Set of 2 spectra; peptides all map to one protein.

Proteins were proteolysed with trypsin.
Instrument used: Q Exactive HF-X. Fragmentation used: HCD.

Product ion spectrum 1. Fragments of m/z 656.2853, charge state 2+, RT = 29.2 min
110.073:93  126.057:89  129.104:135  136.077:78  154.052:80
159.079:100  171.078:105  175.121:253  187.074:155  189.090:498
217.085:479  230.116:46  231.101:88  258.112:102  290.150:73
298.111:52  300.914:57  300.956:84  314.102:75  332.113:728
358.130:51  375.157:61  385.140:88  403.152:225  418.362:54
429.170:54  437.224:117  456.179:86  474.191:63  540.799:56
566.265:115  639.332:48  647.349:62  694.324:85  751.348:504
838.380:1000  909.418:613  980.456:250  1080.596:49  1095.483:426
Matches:
#1 SEDAASGQEFDR 99%
Assignments: 159.079 [int. AS]; 175.121 [y1]; 187.074 [int. DA]; 189.090 [a2]; 217.085 [b2]; 230.116 [int. AAS]; 258.112 [int. QE]; 290.150 [y2]; 314.102 [b3-H2O]; 332.113 [b3]; 375.157 [a4]; 385.140 [b4-H2O]; 403.152 [b4]; 437.224 [y3]; 456.179 [b5-H2O]; 474.191 [b5]; 566.265 [y4]; 694.324 [y5]; 751.348 [y6]; 838.380 [y7]; 909.418 [y8]; 980.456 [y9]; 1095.483 [y10]

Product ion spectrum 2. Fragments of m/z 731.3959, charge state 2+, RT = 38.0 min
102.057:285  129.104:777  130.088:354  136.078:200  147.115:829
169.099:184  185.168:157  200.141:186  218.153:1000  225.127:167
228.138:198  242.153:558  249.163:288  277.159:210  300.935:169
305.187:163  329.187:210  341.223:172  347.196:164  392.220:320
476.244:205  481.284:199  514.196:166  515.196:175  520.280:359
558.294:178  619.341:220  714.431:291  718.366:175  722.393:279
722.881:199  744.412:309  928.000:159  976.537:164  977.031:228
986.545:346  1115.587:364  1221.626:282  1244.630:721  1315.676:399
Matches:
#1 YIVRPDIEEEAK 99%
Assignments: 102.057 [immonium E]; 129.104 [y1-H2O]; 130.088 [y1-NH3]; 136.078 [immonium Y]; 147.115 [y1]; 200.141 [y2-H2O]; 218.153 [y2]; 249.163 [a2]; 277.159 [b2]; 329.187 [y3-H2O]; 347.196 [y3]; 476.244 [y4]; 558.294 [b9^2]; 718.366 [y6]; 722.393 [prec-H2O^2]; 722.881 [prec-NH3^2]; 744.412 [b6]; 986.545 [b8]; 1115.587 [b9]; 1244.630 [b10]; 1315.676 [b11]

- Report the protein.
  Small ribosomal subunit protein bS6 (rpsF, A0A1D2L7S2, Brochothrix thermosphacta).

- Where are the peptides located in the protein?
  YIVRPDIEEEAK (8-19), SEDAASGQEFDR (66-77).

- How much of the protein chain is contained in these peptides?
  Of 96 residues, they cover 24 (25%).